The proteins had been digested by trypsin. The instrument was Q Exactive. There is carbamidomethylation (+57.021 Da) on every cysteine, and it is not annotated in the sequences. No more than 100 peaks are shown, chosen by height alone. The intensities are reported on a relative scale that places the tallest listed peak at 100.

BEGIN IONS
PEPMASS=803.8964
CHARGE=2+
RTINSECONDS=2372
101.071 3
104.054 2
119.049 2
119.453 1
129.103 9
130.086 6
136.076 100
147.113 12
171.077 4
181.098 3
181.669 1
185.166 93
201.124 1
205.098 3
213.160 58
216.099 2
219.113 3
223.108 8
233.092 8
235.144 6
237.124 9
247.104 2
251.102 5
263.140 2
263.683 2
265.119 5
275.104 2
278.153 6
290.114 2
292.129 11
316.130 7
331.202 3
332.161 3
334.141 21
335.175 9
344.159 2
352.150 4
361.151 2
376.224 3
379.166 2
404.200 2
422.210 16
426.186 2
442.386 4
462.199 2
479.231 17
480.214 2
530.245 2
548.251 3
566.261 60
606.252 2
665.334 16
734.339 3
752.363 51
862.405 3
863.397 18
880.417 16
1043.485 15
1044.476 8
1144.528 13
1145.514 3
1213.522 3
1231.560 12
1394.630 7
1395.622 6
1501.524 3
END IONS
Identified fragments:
| m/z | ion |
|---|---|
| 136.076 | Imm-Y |
| 185.166 | a2 |
| 566.261 | y6 |
| 213.160 | b2 |
| 752.363 | y8 |
| 334.141 | int YST-H2O |
| 863.397 | y9-NH3 |
| 479.231 | y5 |
| 422.210 | y4 |
| 880.417 | y9 |
| 665.334 | y7 |
| 1043.485 | y10 |
| 1144.528 | y11 |
| 1231.560 | y12 |
| 147.113 | y1 |
| 292.129 | int YQ |
| 237.124 | int TY-CO |
| 335.175 | y3 |
| 129.103 | y1-H2O |
| 233.092 | int YS-H2O |
| 223.108 | int YS-CO |
| 1394.630 | y13 |
| 235.144 | int VY-CO |
| 130.086 | y1-NH3 |
| 278.153 | y2 |
| 1395.622 | y13 M+1 |
| 265.119 | int TY |
| 251.102 | int YS |
| 352.150 | int YST |
| 376.224 | b3 |
| 548.251 | y6-H2O |
| 862.405 | y9-H2O |
| 101.071 | Imm-Q |
| 216.099 | int QS |
| 462.199 | y5-NH3 |
| 263.140 | int VY |
| 104.054 | Imm-M |
| 404.200 | y4-H2O |
Match: IVYSTYQSVSGSGMK (99%)
Modified residues: none
Theoretical neutral mass: 1605.7709 Da
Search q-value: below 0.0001
Protein match: Aspartate-semialdehyde dehydrogenase (asd, A0AAE6M775)
Observed mass: 1605.778 Da
Order not fixed by the main ion series: I1-V2